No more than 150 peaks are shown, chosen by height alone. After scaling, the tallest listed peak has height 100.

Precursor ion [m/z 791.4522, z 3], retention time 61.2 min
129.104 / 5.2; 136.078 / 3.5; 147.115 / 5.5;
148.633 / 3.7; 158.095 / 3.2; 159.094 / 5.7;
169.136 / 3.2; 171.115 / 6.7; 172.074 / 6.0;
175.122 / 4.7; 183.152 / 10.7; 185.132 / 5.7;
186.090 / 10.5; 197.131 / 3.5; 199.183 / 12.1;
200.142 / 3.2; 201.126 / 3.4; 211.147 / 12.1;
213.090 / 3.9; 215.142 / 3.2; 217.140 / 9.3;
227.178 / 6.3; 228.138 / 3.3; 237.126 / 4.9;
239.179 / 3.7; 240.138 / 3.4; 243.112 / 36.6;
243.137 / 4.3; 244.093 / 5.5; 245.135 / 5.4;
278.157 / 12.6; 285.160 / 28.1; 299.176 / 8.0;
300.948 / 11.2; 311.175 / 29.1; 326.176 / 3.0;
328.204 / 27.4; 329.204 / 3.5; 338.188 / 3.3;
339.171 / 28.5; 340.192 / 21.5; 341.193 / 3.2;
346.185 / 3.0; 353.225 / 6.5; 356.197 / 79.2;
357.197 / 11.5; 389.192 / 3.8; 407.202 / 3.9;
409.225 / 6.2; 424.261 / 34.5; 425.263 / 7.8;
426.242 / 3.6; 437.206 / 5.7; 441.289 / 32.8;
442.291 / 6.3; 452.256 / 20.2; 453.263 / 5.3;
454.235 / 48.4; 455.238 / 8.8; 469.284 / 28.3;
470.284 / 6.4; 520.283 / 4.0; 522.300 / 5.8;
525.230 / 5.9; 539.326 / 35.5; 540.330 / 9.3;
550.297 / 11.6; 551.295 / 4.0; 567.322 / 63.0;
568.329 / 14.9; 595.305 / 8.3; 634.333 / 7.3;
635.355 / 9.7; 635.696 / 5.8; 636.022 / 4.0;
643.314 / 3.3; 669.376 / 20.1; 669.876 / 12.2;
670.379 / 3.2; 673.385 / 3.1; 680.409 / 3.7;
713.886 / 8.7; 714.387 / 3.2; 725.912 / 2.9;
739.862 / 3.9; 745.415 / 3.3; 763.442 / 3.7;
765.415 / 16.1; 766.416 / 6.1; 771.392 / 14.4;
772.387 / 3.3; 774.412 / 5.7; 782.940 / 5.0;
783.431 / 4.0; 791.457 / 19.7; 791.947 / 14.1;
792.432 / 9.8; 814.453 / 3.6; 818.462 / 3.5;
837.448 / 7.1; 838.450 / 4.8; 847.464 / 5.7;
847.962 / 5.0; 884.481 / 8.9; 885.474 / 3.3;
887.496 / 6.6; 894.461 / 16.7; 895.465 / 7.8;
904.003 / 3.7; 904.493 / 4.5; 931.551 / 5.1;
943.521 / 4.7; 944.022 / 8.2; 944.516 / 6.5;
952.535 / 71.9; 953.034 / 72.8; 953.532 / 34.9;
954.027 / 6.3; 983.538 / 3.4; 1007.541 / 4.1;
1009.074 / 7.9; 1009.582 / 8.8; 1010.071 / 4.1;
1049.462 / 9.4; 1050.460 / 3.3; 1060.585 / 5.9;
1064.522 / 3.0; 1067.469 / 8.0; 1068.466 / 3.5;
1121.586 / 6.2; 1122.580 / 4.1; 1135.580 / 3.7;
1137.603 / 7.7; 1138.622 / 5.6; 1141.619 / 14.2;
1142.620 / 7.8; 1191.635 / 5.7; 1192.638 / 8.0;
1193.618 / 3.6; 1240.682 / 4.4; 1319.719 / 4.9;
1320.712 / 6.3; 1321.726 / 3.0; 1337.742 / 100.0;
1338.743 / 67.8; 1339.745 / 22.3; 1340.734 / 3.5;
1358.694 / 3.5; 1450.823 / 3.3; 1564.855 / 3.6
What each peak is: 147.12 [y1 +K]; 278.16 [y2 +M]; 407.20 [y3 +E]; 520.28 [y4 +I]; 634.33 [y5 +N]; 771.39 [y6 +H]; 884.48 [y7 +I]; 983.54 [y8 +V]; 1141.62 [y10 +GT]; 1240.68 [y11 +V]; 1337.74 [y12 +P]; 669.38 [y12²⁺]; 1450.82 [y13 +I]; 725.91 [y13²⁺]; 782.94 [y14²⁺ +N]; 847.46 [y15²⁺ +E]; 904.00 [y16²⁺ +L]; 952.54 [y17²⁺ +P]; 1009.07 [y18²⁺ +L]; 171.12 [b2 +IG]; 285.16 [b3 +N]; 356.20 [b4 +A]; 469.28 [b5 +L]; 129.10 [y1-H2O]; 389.19 [y3-H2O]; 1320.71 [y12-NH3]; 943.52 [y17-H2O²⁺]; 944.02 [y17-NH3²⁺]; 338.19 [b4-H2O]; 339.17 [b4-NH3]; 452.26 [b5-NH3]; 904.49 [b9-H2O]; 328.20 [a4]; 441.29 [a5]; 158.10 [internal NA-CO]; 169.14 [internal PV-CO]; 172.07 [internal GN]; 183.15 [internal LP-CO]; 185.13 [internal AL]; 186.09 [internal NA]; 197.13 [internal PV]; 200.14 [internal NI-CO]; 201.13 [internal TV]; 211.15 [internal LP]; 215.14 [internal LE-CO]; 228.14 [internal NI]; 243.11 [internal GNA]; 243.14 [internal LE]; 299.18 [internal NAL]; 340.19 [internal PLE]; 424.26 [internal NIPV]; 454.24 [internal PLEN]; 567.32 [internal PLENI]; 329.20 [a4 M+1]; 341.19 [internal PLE M+1]; 357.20 [b4 M+1]; 425.26 [internal NIPV M+1]; 442.29 [a5 M+1]; 453.26 [b5-NH3 M+1]; 455.24 [internal PLEN M+1]; 470.28 [b5 M+1]; 568.33 [internal PLENI M+1]; 669.88 [y12²⁺ M+1]; 670.38 [y12²⁺ M+2]; 847.96 [y15²⁺ M+1]; 944.52 [y17-NH3²⁺ M+1]; 953.03 [y17²⁺ M+1]; 953.53 [y17²⁺ M+2]; 954.03 [y17²⁺ M+3]; 1009.58 [y18²⁺ M+1]; 1142.62 [y10 M+1]; 1321.73 [y12-NH3 M+1]; 1338.74 [y12 M+1]; 1339.75 [y12 M+2]
Rank 1: IGNALPLENIPVGTVIHNIEMK, probability 0.99
Mods: none
Elemental formula: C106H178N28O31S
Calculated monoisotopic mass: 2371.2934 Da
Share of listed intensity explained: 70%
Cleavages seen: 19 of 21
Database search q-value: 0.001
Protein match: Large ribosomal subunit protein uL2 (rplB, A0A2R7ZTP0)
Protein's organism: Carnobacterium divergens
Precursor neutral mass: 2371.335 Da
Residues whose order the peaks leave open: I1-G2, G13-T14

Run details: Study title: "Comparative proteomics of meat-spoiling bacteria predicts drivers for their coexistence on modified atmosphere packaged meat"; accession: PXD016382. Conditions of this sample: material: bacterial cells; medium: meat simulation medium; time: exponential growth phase. Digestion was done with trypsin. MS2 spectra: HCD, acquired on Q Exactive HF-X.